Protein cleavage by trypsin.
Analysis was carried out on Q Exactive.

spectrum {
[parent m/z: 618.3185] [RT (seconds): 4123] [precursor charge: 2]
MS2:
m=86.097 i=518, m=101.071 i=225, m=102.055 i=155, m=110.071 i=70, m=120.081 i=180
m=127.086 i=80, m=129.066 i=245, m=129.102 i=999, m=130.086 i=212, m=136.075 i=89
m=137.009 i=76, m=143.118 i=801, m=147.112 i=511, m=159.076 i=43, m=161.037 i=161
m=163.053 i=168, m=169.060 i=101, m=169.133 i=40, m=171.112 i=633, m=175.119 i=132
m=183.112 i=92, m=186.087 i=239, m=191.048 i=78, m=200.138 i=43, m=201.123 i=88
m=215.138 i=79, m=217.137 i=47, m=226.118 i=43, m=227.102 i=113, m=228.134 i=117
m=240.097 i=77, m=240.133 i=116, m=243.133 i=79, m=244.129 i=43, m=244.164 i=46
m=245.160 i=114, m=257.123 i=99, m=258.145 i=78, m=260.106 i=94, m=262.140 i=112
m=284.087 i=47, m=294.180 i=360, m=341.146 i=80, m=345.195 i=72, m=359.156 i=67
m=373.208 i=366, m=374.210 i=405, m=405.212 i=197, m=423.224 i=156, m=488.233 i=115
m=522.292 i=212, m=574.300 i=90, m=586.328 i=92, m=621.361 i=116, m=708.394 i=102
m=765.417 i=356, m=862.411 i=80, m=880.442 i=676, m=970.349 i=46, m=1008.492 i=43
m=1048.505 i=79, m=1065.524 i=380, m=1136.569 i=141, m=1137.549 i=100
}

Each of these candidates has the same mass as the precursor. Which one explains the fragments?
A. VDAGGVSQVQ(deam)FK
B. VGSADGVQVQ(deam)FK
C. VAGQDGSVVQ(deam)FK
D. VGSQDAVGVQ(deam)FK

C = VAGQDGSVVQ(deam)FK. Series b and y, matched ions: 5 for A, 6 for B, 13 for C and 6 for D.

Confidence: high, 99%
Peak identities: y1-H2O 129.102, a2 143.118, y8 880.442, b2 171.112, y1 147.112, y7-H2O++ 374.210, y10 1065.524, y2 294.180, y7 765.417, internal AG 129.066, internal GQ 186.087, Imm-Q 101.071, y1-NH3 130.086, y4 522.292, y3-H2O 405.212, Imm-F 120.081, y3 423.224, y11 1136.569, b3 228.134, y5 621.361, y6 708.394, internal AGQ 257.123, y10-NH3 1048.505, internal DGSV 359.156, internal GSV 244.129, y9 1008.492, a3 200.138, internal GSV-H2O 226.118